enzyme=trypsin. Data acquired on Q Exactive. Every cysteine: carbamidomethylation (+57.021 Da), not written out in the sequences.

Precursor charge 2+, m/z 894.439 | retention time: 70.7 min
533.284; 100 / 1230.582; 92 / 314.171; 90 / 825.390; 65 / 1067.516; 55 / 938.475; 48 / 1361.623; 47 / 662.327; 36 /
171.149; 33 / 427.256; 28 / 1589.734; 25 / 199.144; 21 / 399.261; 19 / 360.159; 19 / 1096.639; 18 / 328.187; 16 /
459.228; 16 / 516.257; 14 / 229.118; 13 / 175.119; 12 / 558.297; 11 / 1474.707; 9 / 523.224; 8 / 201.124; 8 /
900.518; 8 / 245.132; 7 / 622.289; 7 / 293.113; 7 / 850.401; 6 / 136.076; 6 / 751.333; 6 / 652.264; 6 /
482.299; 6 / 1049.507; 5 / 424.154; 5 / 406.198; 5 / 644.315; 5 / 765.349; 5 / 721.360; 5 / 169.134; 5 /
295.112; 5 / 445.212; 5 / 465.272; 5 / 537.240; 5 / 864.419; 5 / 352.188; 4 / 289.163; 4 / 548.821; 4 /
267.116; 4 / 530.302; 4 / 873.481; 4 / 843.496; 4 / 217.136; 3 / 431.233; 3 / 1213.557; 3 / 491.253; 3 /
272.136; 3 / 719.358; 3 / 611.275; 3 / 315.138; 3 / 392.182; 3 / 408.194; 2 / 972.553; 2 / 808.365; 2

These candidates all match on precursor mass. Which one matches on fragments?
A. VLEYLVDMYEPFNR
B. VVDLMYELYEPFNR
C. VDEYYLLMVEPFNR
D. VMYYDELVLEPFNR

The answer is B. Totals of matched b and y ions: 5 for A, 17 for B, 4 for C and 4 for D.

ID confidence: firm, 99%
Fragment ions: 533.28: y4+; 1230.58: y9+; 314.17: b3+; 825.39: y6+; 1067.52: y8+; 938.48: y7+; 1361.62: y10+; 662.33: y5+; 171.15: a2+; 427.26: b4+; 1589.73: y12+; 199.14: b2+; 399.26: a4+; 360.16: int(DLM); 328.19: int(VDL); 459.23: int(VDLM); 516.26: y4-NH3+; 229.12: int(DL); 175.12: y1+; 558.30: b5+; 1474.71: y11+; 523.22: int(DLMY); 201.12: int(DL-CO); 245.13: int(LM); 293.11: int(YE); 850.40: b7+; 136.08: immonium Y; 1049.51: y8-H2O+; 424.15: int(MYE); 406.20: int(YEL); 644.32: y5-H2O+; 721.36: b6+; 295.11: int(MY); 537.24: int(LMYE); 289.16: y2+; 267.12: int(MY-CO); 530.30: a5+; 217.14: int(LM-CO); 1213.56: y9-NH3+; 272.14: y2-NH3+; 408.19: int(LMY); 808.37: y6-NH3+